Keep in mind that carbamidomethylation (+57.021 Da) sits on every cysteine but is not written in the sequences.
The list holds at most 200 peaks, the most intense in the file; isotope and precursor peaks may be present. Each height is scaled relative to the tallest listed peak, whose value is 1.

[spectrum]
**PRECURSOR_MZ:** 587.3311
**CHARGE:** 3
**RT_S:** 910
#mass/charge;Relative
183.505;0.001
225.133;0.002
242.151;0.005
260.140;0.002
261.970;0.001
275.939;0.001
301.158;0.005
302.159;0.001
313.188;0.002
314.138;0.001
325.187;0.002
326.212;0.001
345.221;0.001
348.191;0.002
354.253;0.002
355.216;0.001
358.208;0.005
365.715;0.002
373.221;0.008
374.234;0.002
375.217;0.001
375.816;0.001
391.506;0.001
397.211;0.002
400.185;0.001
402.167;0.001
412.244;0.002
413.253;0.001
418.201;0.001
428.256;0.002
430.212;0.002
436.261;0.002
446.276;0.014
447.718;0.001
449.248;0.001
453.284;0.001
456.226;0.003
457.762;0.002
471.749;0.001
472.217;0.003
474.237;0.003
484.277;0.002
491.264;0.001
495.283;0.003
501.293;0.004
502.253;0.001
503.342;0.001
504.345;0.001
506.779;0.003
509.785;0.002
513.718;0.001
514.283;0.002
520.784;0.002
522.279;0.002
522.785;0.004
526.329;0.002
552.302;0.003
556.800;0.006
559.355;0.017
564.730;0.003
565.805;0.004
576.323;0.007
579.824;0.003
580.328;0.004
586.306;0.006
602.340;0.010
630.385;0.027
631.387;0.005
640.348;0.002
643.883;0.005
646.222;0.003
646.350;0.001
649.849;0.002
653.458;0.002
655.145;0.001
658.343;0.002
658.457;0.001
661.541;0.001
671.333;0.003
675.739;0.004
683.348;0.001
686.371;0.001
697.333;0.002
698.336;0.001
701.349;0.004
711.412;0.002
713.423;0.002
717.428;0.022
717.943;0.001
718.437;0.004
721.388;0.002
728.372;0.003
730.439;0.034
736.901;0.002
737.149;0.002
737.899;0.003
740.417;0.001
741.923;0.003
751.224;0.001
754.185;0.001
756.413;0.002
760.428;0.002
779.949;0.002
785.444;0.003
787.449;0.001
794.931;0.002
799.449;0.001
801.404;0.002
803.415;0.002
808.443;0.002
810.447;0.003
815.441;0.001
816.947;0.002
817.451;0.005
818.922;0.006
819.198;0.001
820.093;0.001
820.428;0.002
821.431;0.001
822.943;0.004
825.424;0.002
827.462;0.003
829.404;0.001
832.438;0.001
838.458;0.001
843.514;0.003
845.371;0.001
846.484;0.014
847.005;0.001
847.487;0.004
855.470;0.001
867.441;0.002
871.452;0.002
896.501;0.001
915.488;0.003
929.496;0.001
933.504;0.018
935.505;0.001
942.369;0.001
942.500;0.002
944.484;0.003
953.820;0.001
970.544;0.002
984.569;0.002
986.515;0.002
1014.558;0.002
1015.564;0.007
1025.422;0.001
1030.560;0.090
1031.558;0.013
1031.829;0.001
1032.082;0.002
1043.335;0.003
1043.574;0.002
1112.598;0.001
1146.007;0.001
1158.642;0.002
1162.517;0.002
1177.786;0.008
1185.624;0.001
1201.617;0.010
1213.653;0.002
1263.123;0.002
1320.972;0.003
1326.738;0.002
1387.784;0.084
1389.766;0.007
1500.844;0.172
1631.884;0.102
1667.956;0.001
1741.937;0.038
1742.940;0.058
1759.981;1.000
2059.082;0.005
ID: KMLGATKPSESALGTIR
How sure: 0.99
PTMs: none | Formula: C75H134N22O24S | Mass error: +3.0 ppm | Explained intensity: 84% | Backbone bonds with an ion: 14 of 16 | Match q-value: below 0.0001 | Protein match: Nucleoside diphosphate kinase (AM587_10009963, W2IY18) | Position in protein: 88-104 | Species: Phytophthora nicotianae | Order not shown by the fragments: G4-A5, I16-R17
Ion assignments: 1759.981 -> precursor; 1500.844 -> y15; 1631.884 -> y16; 1030.560 -> y10; 1387.784 -> y14; 730.439 -> b7; 630.385 -> y6; 717.428 -> y7; 933.504 -> y9; 559.355 -> y5; 446.276 -> y4; 846.484 -> y8; 1031.558 -> y10 isotope; 1201.617 -> b12; 602.340 -> b6; 373.221 -> b3; 1015.564 -> a10; 556.800 -> b11-H2O²⁺; 358.208 -> GATK internal; 242.151 -> LGA internal; 631.387 -> y6 isotope; 718.437 -> y7 isotope; 565.805 -> b11²⁺; 501.293 -> b5; 847.487 -> y8 isotope; 728.372 -> b15-NH3²⁺; 741.923 -> y15-H2O²⁺; 810.447 -> b8-NH3; 506.779 -> y10-H2O²⁺; 579.824 -> y11²⁺; 915.488 -> y9-H2O; 1043.574 -> b10; 428.256 -> y4-H2O; 457.762 -> b9²⁺; 260.140 -> b2; 365.715 -> b7²⁺; 522.279 -> b10²⁺; 412.244 -> b4-H2O; 736.901 -> b15²⁺; 1158.642 -> y11; 313.188 -> KPS internal; 896.501 -> b9-H2O; 686.371 -> b14²⁺; 449.248 -> b9-NH3²⁺; 314.138 -> PSE internal; 1112.598 -> b11-H2O; 355.216 -> b3-H2O

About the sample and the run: Taxonomy: Phytophthora nicotianae. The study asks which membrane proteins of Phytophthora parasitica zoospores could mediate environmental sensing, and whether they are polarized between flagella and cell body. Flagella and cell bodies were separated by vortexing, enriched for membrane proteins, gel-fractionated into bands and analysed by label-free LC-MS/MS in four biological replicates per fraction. Sample conditions: material: zoospore flagella membrane fraction; time: zoospore stage; medium: V8 liquid medium, then 2% water agar for 7 days, zoospores released in water; extract: membrane-enriched (Mem-PER), SDS-PAGE gel band in-gel tryptic digest. Proteins were digested with trypsin. Measurements were performed with timsTOF Pro as the instrument.